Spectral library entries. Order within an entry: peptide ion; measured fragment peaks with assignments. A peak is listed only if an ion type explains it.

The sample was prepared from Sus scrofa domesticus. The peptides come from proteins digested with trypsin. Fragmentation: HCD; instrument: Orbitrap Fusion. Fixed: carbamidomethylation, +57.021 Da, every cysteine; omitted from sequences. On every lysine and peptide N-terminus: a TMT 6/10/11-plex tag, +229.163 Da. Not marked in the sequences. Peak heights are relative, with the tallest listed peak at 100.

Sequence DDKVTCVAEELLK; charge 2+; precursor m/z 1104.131
mz=376.275 | int=100 | assignment=y1
mz=230.170 | int=95 | assignment=tag ion
mz=875.024 | int=39 | assignment=y11^2 isotope
mz=803.413 | int=33 | assignment=b10^2
mz=874.522 | int=31 | assignment=y11^2
mz=489.359 | int=28 | assignment=y2
mz=460.223 | int=24 | assignment=b2
mz=932.035 | int=22 | assignment=y12^2
mz=817.482 | int=20 | assignment=b3
mz=1095.124 | int=20 | assignment=p-H2O^2
mz=602.444 | int=19 | assignment=y3
mz=916.549 | int=19 | assignment=b4
mz=931.567 | int=11 | assignment=y6
mz=738.893 | int=11 | assignment=b9^2
mz=731.488 | int=11 | assignment=y4
mz=345.196 | int=10 | assignment=b1
mz=1017.591 | int=7 | assignment=b5
mz=1276.685 | int=7 | assignment=b7
mz=1177.632 | int=7 | assignment=b6
mz=860.532 | int=6 | assignment=y5
mz=674.371 | int=6 | assignment=b8^2
mz=789.487 | int=6 | assignment=a3
mz=1190.655 | int=6 | assignment=y8
Confidence: 99%

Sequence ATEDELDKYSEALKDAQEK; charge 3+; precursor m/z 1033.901
mz=230.170 | int=100 | assignment=tag ion
mz=704.412 | int=49 | assignment=y4
mz=1049.108 | int=37 | assignment=y12^2
mz=376.275 | int=32 | assignment=y1
mz=1003.475 | int=32 | assignment=b7
mz=646.324 | int=31 | assignment=b4
mz=1198.640 | int=29 | assignment=b15^2
mz=819.443 | int=21 | assignment=y5
mz=1027.895 | int=19 | assignment=p-H2O^3
mz=301.207 | int=16 | assignment=b1
mz=870.444 | int=14 | assignment=b11^2
mz=680.913 | int=13 | assignment=y8^2
mz=775.366 | int=11 | assignment=b5
mz=273.212 | int=11 | assignment=a1
mz=505.318 | int=11 | assignment=y2
mz=1227.684 | int=10 | assignment=y15^2
mz=905.957 | int=9 | assignment=b12^2
mz=531.297 | int=9 | assignment=b3
mz=633.375 | int=8 | assignment=y3
mz=402.255 | int=8 | assignment=b2
mz=1141.129 | int=7 | assignment=b14^2
mz=888.448 | int=7 | assignment=b6
mz=1362.709 | int=6 | assignment=b18^2
mz=805.917 | int=6 | assignment=b10^2
mz=1176.688 | int=6 | assignment=y6
mz=1285.190 | int=5 | assignment=y16^2
Confidence: 99%

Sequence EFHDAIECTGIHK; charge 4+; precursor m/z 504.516
mz=110.071 | int=100 | assignment=immonium H
mz=230.170 | int=84 | assignment=tag ion
mz=379.687 | int=77 | assignment=b4^2
mz=376.275 | int=66 | assignment=y1
mz=506.281 | int=53 | assignment=b2
mz=513.334 | int=50 | assignment=y2
mz=415.205 | int=49 | assignment=b5^2
mz=257.170 | int=38 | assignment=y2^2
mz=359.213 | int=34 | assignment=b1
mz=478.287 | int=23 | assignment=a2
mz=322.173 | int=23 | assignment=b3^2
mz=683.440 | int=14 | assignment=y4
mz=331.218 | int=12 | assignment=a1
mz=536.268 | int=12 | assignment=b7^2
mz=829.403 | int=11 | assignment=b5
mz=758.364 | int=10 | assignment=b4
mz=471.748 | int=8 | assignment=b6^2
mz=120.081 | int=7 | assignment=immonium F
mz=784.484 | int=7 | assignment=y5
mz=159.076 | int=6 | assignment=int(TG)
mz=102.055 | int=6 | assignment=immonium E
mz=133.043 | int=6 | assignment=immonium C(cam)
mz=666.408 | int=5 | assignment=y4-NH3
Confidence: 99%